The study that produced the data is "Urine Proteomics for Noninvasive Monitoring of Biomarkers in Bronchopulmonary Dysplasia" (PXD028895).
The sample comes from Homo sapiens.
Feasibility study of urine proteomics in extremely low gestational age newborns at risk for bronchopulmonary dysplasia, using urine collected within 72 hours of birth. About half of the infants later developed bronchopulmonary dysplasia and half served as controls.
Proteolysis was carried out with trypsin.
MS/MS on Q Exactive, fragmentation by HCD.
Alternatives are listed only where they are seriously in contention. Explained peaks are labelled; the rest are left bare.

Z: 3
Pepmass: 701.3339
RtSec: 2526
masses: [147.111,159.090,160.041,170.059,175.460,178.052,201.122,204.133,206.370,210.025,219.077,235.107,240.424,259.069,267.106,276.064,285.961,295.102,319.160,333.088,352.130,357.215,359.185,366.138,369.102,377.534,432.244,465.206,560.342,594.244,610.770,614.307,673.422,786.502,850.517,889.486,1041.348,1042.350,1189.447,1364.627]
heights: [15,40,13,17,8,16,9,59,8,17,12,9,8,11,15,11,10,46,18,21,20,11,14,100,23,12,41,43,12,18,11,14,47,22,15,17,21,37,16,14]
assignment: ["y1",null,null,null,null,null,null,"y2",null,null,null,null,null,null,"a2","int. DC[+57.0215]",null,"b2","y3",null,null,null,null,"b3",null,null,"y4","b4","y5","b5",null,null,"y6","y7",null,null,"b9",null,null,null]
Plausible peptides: {"[+27.9949]-EHAVEGDC[+57.0215]DFQLLKLDGK": 0.90}
Monoisotopic mass: 2100.9786 Da; Mass error: +0.6 ppm; Intensity explained: 54%; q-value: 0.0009; Residues whose order the peaks leave open: E1-H2, G6-D9, F10-Q11